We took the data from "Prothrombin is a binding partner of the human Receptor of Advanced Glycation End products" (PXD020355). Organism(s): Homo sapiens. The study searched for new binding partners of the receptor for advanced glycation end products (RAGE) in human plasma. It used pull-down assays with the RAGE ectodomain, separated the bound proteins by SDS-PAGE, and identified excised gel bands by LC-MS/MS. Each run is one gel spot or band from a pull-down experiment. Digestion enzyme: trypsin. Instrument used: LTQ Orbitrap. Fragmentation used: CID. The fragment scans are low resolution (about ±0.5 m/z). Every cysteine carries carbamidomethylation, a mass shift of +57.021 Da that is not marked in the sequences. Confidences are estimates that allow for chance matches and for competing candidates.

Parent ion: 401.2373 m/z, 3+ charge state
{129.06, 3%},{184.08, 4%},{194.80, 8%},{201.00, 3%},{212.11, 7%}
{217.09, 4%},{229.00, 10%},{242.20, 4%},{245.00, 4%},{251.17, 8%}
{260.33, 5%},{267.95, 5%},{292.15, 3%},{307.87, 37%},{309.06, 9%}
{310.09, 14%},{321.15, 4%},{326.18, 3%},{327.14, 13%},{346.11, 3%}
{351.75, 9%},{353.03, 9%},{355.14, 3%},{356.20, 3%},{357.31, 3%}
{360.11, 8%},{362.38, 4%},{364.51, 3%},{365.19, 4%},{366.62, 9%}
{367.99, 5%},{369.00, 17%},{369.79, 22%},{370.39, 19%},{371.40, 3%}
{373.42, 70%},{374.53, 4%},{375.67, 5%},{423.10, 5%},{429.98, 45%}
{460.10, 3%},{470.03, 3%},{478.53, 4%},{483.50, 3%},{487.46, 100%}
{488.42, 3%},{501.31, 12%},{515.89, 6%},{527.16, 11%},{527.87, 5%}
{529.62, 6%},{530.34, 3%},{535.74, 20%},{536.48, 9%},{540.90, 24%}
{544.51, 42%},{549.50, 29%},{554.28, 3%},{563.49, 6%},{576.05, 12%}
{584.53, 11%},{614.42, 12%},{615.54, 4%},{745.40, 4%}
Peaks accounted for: 201.00 [a2]; 229.00 [b2]; 307.87 [y5^2]; 327.14 [b3-17]; 373.42 [y6^2]; 429.98 [y7^2]; 487.46 [y8^2]; 501.31 [y4]; 544.51 [y9^2]; 614.42 [y5]; 615.54 [y5+i]; 745.40 [y6]
Top candidate: NNDIMLIKLK [confident]
Mods: none; Formula: C53H96N14O15S; Mass error: +0.0 ppm; Intensity explained: 48%; Backbone bonds with an ion: 6 of 9; Protein match: Serine protease 1 (PRSS1, P00760); Location: 105-114; Protein's organism: Bos taurus; Neutral mass: 1200.690 Da; Stretches of unproven order: I7-K10